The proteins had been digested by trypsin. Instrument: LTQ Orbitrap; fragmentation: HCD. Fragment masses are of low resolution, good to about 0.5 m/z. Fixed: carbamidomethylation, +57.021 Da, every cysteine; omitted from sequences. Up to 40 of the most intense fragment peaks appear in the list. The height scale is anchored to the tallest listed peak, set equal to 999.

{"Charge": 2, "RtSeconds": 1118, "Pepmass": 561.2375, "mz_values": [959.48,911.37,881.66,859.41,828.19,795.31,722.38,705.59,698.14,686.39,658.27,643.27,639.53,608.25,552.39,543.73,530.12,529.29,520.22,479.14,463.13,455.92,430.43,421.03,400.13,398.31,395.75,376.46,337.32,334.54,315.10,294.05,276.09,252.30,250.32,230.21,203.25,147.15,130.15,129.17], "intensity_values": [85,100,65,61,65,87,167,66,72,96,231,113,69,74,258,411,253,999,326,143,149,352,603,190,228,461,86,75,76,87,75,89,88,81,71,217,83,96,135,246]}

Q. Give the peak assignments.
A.
y1 +K 147.15
y2 +M[+15.9949] 294.05
y4 +AN 479.14
y5 +E 608.25
y6 +N 722.38
y7 +H 859.41
y7 2+ 430.43
b3 +FDH 400.13
b5 +NE 643.27
b7 +AN 828.19
y1-H2O 129.17
y2-H2O 276.09
precursor-H2O 2+ 552.39

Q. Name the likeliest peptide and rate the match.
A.
1. FDHNEANM[+15.9949]K, probability 99%

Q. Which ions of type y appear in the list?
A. y1, y2, y4, y5, y6 and y7.

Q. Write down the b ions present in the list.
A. b3, b5 and b7.

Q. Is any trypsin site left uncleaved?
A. No missed cleavages.